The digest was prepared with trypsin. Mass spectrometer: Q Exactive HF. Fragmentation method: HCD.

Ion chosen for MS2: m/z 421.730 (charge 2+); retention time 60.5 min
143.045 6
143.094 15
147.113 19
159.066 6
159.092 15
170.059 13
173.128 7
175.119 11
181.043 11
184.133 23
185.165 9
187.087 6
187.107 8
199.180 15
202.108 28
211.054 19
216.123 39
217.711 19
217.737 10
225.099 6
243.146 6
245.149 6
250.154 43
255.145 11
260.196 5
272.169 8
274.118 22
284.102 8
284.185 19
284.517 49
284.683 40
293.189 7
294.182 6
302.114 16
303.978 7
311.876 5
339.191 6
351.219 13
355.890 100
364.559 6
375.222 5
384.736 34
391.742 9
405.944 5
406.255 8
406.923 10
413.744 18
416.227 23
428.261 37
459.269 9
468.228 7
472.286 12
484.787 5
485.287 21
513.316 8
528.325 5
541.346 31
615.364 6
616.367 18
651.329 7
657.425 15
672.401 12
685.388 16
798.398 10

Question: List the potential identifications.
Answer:
1. DWIGVPR, 98%

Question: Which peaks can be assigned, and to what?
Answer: [(428.26, "y4"), (541.35, "y5"), (274.12, "a2"), (302.11, "b2"), (159.09, "immonium W"), (175.12, "y1"), (255.15, "y2-NH3"), (272.17, "y2"), (284.10, "b2-H2O")]

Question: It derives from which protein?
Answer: Membrane-associated progesterone receptor component 1 (CYB5D2, E1BLU0), residues 199 to 205.